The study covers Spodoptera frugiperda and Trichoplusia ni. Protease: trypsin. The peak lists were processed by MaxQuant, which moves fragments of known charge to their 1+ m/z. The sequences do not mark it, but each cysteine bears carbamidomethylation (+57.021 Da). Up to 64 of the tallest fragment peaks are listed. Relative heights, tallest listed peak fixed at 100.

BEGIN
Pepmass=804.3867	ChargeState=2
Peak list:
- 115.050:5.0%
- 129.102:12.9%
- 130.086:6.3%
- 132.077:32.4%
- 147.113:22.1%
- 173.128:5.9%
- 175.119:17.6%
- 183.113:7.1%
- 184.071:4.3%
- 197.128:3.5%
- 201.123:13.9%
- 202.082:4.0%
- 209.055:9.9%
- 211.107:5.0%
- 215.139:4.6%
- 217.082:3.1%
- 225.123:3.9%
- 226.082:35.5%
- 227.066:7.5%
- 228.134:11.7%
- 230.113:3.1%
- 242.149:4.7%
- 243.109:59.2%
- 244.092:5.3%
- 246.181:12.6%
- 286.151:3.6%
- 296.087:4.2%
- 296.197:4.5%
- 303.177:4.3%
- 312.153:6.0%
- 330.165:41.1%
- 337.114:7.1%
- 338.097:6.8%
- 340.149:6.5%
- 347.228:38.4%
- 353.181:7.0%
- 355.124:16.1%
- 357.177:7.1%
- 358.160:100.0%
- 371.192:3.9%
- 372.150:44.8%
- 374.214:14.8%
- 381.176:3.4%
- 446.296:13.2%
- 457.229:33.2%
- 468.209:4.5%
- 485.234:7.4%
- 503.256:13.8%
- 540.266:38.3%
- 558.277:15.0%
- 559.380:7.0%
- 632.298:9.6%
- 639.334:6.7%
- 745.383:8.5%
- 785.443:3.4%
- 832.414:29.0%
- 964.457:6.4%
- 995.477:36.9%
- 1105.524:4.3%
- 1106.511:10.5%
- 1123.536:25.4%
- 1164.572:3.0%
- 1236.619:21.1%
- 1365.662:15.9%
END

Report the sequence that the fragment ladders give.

Precursor at m/z 804.3867 and 2+, hence neutral mass 1606.759 Da.

Starting from water plus a proton (19.018), the y series reads from the C-terminus:
y1 175.119: +156.101 = R
y2 303.177: +128.058 = Q
y3 374.214: +71.037 = A
y4 503.256: +129.042 = E
y5 632.298: +129.042 = E
y6 745.383: +113.085 = L/I
y7 832.414: +87.031 = S
y8 995.477: +163.063 = Y
y9 1123.536: +128.059 = Q
y10 1236.619: +113.083 = L/I
y11 1365.662: +129.043 = E
The last y ion falls 242.10 short of MH+, which corresponds to a gap that fits N + Q (order open)

The b-ion series, read from the N-terminus, with a start of 1.007 (one proton):
b2 243.109: +242.102 = a gap that fits N + Q (order open)
b3 372.150: +129.041 = E
b4 485.234: +113.084 = L/I

The steps fix [242.102]ELQYSLEEAQR, where a mass stands for residues that they leave open. Any L could be I.

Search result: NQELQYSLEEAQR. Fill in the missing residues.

242.102: NQ, 242.102 by calculation
The whole peptide comes to 1606.759 Da, against 1606.759 measured.

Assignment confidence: 99%
Peak labels: 173.128 is internal SL-CO, 175.119 is y1+, 183.113 is internal SL-H2O, 201.123 is internal SL, 226.082 is b2-NH3+, 242.149 is internal LQ, 243.109 is b2+, 286.151 is y2-NH3+, 303.177 is y2+, 312.153 is internal SLE-H2O, 330.165 is internal SLE, 353.181 is internal QEL-H2O, 355.124 is b3-NH3+, 371.192 is internal QEL, 372.150 is b3+, 374.214 is y3+, 468.209 is b4-NH3+, 485.234 is b4+, 503.256 is y4+, 632.298 is y5+, 745.383 is y6+, 832.414 is y7+, 995.477 is y8+, 1106.511 is y9-NH3+, 1123.536 is y9+, 1236.619 is y10+, 1365.662 is y11+